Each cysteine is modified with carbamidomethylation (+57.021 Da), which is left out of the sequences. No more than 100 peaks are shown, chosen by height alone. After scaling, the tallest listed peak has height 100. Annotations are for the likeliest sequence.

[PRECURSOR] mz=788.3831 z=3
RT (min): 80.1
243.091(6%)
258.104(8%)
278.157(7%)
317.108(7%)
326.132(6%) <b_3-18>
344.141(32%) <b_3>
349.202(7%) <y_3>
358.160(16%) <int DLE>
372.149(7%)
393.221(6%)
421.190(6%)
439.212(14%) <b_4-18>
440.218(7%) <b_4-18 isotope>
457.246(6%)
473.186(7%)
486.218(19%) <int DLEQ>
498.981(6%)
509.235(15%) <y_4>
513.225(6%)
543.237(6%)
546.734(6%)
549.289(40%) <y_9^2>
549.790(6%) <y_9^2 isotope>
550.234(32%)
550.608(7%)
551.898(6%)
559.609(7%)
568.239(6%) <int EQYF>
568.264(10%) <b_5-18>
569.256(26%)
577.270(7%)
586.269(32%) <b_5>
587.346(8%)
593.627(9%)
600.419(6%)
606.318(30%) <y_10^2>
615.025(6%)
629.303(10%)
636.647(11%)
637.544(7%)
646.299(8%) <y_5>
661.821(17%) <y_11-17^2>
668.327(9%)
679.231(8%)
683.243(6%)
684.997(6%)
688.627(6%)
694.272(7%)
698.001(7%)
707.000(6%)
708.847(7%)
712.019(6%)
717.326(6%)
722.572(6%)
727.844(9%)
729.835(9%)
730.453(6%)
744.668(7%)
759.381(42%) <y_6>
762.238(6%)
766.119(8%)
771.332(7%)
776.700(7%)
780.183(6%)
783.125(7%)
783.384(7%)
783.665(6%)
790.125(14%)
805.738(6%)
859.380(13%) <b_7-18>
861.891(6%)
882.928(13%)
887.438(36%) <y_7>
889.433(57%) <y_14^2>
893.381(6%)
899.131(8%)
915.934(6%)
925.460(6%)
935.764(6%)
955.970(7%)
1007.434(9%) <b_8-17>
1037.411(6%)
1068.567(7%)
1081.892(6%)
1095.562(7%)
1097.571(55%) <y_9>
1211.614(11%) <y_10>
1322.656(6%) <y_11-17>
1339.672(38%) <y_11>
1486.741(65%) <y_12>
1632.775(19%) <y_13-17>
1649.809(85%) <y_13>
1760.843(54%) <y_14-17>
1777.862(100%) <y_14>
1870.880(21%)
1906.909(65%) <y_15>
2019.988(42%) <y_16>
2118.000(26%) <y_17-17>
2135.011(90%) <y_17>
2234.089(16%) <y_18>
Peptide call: EVDLEQYFQNPLQLHCTTK
ID confidence: almost certain, 99%
Not ruled out: none found
Modified residues: only the fixed ones
Monoisotopic mass: 2362.1263 Da
Error: +0.5 ppm
Intensity explained: 68%
Cleavages seen: 15 of 18
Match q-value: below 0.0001
Order not shown by the fragments: P11-L12, T17-K19

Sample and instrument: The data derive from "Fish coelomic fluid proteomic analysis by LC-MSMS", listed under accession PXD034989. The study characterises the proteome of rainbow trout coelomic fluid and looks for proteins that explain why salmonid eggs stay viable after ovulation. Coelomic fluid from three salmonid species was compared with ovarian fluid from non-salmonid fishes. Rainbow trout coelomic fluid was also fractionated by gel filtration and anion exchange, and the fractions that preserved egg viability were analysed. Cleavage enzyme: trypsin. What were the spectra measured on? timsTOF Pro.